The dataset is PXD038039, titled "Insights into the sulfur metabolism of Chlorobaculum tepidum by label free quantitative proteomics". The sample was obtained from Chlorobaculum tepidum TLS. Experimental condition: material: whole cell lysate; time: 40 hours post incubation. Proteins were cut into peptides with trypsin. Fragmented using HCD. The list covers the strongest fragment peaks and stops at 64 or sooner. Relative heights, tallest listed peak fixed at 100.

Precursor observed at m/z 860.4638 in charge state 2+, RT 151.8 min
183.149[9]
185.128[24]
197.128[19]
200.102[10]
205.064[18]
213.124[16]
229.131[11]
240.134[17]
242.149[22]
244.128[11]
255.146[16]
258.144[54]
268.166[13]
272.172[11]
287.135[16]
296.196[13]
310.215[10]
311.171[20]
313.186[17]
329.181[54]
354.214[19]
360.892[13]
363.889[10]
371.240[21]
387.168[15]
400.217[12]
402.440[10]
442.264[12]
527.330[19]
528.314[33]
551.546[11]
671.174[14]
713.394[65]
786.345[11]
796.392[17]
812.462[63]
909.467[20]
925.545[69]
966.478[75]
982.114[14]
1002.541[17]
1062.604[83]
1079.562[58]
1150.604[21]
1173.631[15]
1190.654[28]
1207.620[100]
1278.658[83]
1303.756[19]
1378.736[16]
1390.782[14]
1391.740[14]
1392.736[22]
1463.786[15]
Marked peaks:
- y3 +PVR, 371.24
- y8, 966.48
- y9 +L, 1079.56
- y10 +A, 1150.60
- y11 +G, 1207.62
- y12 +A, 1278.66
- y13 +L, 1391.74
- b3 +SGI, 258.14
- b4 +A, 329.18
- b5 +L, 442.26
- y3-NH3, 354.21
- b3-H2O, 240.13
- b4-H2O, 311.17
- internal IA, 185.13
- internal PV, 197.13
- internal AGA, 200.10
- internal GIA, 242.15
- internal ALAG, 313.19
- y13 M+1, 1392.74
Proposed sequence: SGIALAGALGYNFNPVR
P(correct): 98%
Mods: none; Monoisotopic mass: 1718.9104 Da; Matched intensity: 47%; Bonds covered: 8 of 16; Organism: Chlorobaculum tepidum; Observed mass: 1718.913 Da; Residues whose order the peaks leave open: S1-I3, G10-N14, P15-R17